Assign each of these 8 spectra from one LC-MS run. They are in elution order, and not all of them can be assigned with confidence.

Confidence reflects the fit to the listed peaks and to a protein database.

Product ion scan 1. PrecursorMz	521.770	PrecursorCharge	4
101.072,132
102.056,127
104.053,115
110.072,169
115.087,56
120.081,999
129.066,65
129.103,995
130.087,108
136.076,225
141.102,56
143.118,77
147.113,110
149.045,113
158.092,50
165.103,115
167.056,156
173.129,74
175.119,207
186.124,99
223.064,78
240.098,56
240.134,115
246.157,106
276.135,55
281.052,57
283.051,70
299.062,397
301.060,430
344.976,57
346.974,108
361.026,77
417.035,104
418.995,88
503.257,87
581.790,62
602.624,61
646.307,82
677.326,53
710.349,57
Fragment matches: {"101.072": "imm(Q)", "102.056": "imm(E)", "120.081": "imm(F)", "129.103": "y(1)-H2O", "130.087": "y(1)-NH3", "147.113": "y(1)", "276.135": "b(2)"}
Candidates:
- FQNVAKEGVKFDESEKTK [60%]

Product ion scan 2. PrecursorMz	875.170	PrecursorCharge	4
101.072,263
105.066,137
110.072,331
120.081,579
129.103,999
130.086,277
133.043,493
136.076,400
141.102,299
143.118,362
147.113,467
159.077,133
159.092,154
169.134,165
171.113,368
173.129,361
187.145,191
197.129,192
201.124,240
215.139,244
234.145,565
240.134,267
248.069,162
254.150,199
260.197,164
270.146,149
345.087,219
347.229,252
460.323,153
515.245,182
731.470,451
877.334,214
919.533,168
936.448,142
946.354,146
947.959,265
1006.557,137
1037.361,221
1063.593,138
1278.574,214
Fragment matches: {"101.072": "imm(Q)", "110.072": "imm(H)", "120.081": "imm(F)", "129.103": "y(1)-H2O", "130.086": "y(1)-NH3", "133.043": "imm(C(cam))", "143.118": "a(1)", "147.113": "y(1)", "171.113": "b(1)", "234.145": "y(2)", "347.229": "y(3)", "731.470": "y(7)", "919.533": "y(9)", "1006.557": "y(10)", "1063.593": "y(11)"}
Candidates:
- [Acetyl]-KESESC[Carbamidomethyl]DC[Carbamidomethyl]LQGFQLTHSLGGGTGSGMGTLLISK [90%]
PTMs: acetylation on the N-terminus, carbamidomethylation on C6 and carbamidomethylation on C8
Molecular formula: C145H237N41O53S3

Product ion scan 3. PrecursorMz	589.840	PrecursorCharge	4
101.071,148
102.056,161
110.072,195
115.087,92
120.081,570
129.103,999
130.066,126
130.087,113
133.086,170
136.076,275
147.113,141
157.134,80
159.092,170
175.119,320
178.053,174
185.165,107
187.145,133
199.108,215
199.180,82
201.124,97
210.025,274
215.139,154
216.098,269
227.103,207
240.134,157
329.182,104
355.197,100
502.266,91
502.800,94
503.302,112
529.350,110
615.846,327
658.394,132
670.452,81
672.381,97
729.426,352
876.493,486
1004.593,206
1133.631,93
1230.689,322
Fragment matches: {"101.071": "imm(Q)", "102.056": "imm(E)", "120.081": "imm(F)", "175.119": "y(1)", "187.145": "a(2)", "199.108": "int PE-CO", "215.139": "b(2)", "216.098": "int SQ", "227.103": "int PE", "329.182": "int SQL", "355.197": "int PEK", "502.266": "int PEKF", "502.800": "y(8) 2+", "503.302": "y(8) 2+ 13C", "529.350": "y(4)", "615.846": "y(10) 2+", "658.394": "y(5)", "672.381": "y(11) 2+", "729.426": "y(6)", "876.493": "y(7)", "1004.593": "y(8)", "1133.631": "y(9)", "1230.689": "y(10)"}
Candidates:
- ITKNQVSQLLPEKFAEQLIR as its M+1 isotope [80%]
- ITKN[Deamidated]QVSQLLPEKFAEQLIR [5%]
Protein: Deoxynucleoside triphosphate triphosphohydrolase SAMHD1 (SAMHD1, Q9Y3Z3)
Location: 532-551

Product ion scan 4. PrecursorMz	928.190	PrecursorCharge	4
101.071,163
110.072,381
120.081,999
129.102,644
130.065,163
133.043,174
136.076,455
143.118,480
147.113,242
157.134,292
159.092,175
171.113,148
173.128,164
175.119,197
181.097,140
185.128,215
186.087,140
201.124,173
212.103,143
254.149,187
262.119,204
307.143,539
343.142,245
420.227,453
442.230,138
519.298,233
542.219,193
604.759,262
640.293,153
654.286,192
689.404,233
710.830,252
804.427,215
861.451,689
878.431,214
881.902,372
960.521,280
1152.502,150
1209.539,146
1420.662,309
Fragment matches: {"110.072": "imm(H)", "120.081": "imm(F)", "129.102": "y(1)-H2O", "133.043": "imm(C(cam))", "143.118": "int AV-CO", "147.113": "y(1)", "157.134": "a(2)", "171.113": "int AV", "185.128": "b(2)", "186.087": "int NA", "212.103": "int NP", "262.119": "int FN", "307.143": "y(2)", "343.142": "int PMN", "420.227": "y(3)", "519.298": "y(4)", "604.759": "b(10) 2+", "640.293": "b(6)", "689.404": "y(6)", "710.830": "b(12) 2+", "804.427": "y(7)", "861.451": "y(8)", "881.902": "b(15) 2+", "960.521": "y(9)", "1209.539": "b(21) 2+", "1420.662": "b(12)"}
Candidates:
- ALENDPDC[Carbamidomethyl]RHVIPMNPNTN[Deamidated]DLFNAVGDGIVLC[Carbamidomethyl]K [35%]
- ALENDPDC[Carbamidomethyl]RHVIPMNPN[Deamidated]TNDLFNAVGDGIVLC[Carbamidomethyl]K [30%]
- ALENDPDC[Carbamidomethyl]RHVIPMNPNTNDLFN[Deamidated]AVGDGIVLC[Carbamidomethyl]K [20%]
Protein: Plastin-2 (LCP1, P13796)
Location: 133-165

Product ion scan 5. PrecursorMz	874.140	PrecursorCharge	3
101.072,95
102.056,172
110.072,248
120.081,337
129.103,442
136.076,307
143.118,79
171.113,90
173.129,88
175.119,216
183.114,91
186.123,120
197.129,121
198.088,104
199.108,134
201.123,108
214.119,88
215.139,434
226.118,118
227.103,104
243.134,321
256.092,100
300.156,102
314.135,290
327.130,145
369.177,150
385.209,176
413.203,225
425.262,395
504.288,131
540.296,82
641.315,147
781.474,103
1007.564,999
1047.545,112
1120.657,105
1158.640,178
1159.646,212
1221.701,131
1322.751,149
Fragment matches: {"102.056": "imm(E)", "110.072": "imm(H)", "171.113": "int PT-CO", "173.129": "int SL-CO", "175.119": "y(1)", "183.114": "int SL-H2O", "199.108": "int PT", "201.123": "int SL", "215.139": "a(2)", "227.103": "int PE", "243.134": "b(2)", "300.156": "b(3)", "314.135": "int PTD", "369.177": "b(4)-H2O", "413.203": "int PTDV", "425.262": "y(3)", "504.288": "y(8) 2+", "540.296": "y(4)", "641.315": "int PTDVLD", "781.474": "y(6)", "1007.564": "y(8)", "1120.657": "y(9)", "1221.701": "y(10)", "1322.751": "y(11)"}
Candidates:
- LEGSAPTDVLDSLTTIPELKDHLR [90%]
PTMs: none
Molecular formula: C114H190N30O40
Protein: Fermitin family homolog 3 (FERMT3, Q86UX7)
Location: 334-357

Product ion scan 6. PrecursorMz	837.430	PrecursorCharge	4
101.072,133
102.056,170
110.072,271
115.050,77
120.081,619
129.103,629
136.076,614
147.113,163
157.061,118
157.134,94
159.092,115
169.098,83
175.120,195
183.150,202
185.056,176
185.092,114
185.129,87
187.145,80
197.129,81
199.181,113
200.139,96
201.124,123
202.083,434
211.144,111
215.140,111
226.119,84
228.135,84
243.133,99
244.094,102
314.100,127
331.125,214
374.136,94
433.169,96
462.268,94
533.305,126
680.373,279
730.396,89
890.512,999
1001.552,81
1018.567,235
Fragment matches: {"101.072": "imm(Q)", "102.056": "imm(E)", "110.072": "imm(H)", "120.081": "imm(F)", "136.076": "imm(Y)", "157.134": "int LA-CO", "175.120": "y(1)", "183.150": "int PI-CO", "185.056": "b(2)-NH3", "185.092": "int PS", "185.129": "int LA", "200.139": "int NI-CO", "201.124": "int VT", "202.083": "b(2)", "211.144": "int PI", "226.119": "int QP", "228.135": "int NI", "244.094": "int NE", "314.100": "b(3)-NH3", "331.125": "b(3)", "462.268": "y(4)", "533.305": "y(5)", "680.373": "y(6)", "890.512": "y(8)", "1001.552": "y(9)-NH3", "1018.567": "y(9)"}
Candidates:
- SNEFDYPSVGQLAHKLAENNIQPIFAVTSR as its M+1 isotope [85%]
PTMs: none
Molecular formula: C149H229N41O47
Protein: Integrin beta-2 (ITGB2, P05107)
Location: 296-325

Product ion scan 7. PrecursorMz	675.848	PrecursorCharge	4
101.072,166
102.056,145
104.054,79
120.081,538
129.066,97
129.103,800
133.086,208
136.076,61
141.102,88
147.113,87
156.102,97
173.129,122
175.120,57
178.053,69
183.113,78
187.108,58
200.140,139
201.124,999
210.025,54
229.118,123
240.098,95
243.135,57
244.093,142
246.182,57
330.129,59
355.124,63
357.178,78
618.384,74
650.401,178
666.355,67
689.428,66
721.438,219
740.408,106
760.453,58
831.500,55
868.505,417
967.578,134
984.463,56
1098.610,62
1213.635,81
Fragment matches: {"101.072": "imm(Q)", "102.056": "imm(E)", "104.054": "imm(M)", "120.081": "imm(F)", "129.103": "y(1)-H2O", "147.113": "y(1)", "200.140": "y(3)-NH3 2+", "201.124": "a(2)", "229.118": "b(2)", "244.093": "int QD", "330.129": "int DVD", "357.178": "b(3)", "650.401": "y(5)", "721.438": "y(6)", "868.505": "y(7)", "967.578": "y(8)", "1098.610": "y(9)", "1213.635": "y(10)"}
Candidates:
- DIQDLKFGVEQDVDMVFASFIRK [90%]
PTMs: none
Molecular formula: C122H190N30O37S
Protein: Pyruvate kinase PKM (PKM, P14618)
Location: 225-247

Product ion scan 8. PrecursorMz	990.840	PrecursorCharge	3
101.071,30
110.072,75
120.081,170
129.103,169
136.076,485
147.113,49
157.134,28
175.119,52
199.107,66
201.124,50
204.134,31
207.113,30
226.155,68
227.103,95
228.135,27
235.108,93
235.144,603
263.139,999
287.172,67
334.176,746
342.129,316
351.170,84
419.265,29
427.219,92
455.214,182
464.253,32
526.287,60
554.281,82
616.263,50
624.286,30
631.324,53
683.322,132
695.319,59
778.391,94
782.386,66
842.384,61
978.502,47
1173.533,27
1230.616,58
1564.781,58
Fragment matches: {"120.081": "imm(F)", "129.103": "y(1)-H2O", "136.076": "imm(Y)", "147.113": "y(1)", "199.107": "int PE-CO", "201.124": "int TV", "204.134": "y(2)", "207.113": "int YA-CO", "226.155": "int PK", "227.103": "int PE", "235.108": "int YA", "235.144": "a(2)", "263.139": "b(2)", "287.172": "y(3)-CH4SO", "334.176": "b(3)", "342.129": "int PED", "351.170": "y(3)", "455.214": "int LPED", "464.253": "y(4)", "554.281": "int PEDLV", "624.286": "y(5)", "631.324": "y(6)-CH4SO", "683.322": "int PEDLVE", "695.319": "y(6)", "778.391": "y(7)-CH4SO", "842.384": "y(7)", "978.502": "y(9)-CH4SO", "1173.533": "y(10)"}
Candidates:
- VYALPEDLVEVNPKMVMTVFAC[Carbamidomethyl]LM[Oxidation]GK [90%]
PTMs: carbamidomethylation on C22 and oxidation on M24
Molecular formula: C133H216N30O38S4
Protein: Plastin-2 (LCP1, P13796)
Location: 597-622

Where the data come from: The sample is from Homo sapiens. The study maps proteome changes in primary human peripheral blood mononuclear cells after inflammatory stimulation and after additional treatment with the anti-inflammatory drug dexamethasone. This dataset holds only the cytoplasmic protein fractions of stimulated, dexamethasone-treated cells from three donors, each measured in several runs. Experimental condition: material: peripheral blood mononuclear cells; treatment: inflammatory stimulation plus dexamethasone; extract: cytoplasmic proteins. Proteins were cut into peptides with trypsin. Fragmentation | HCD.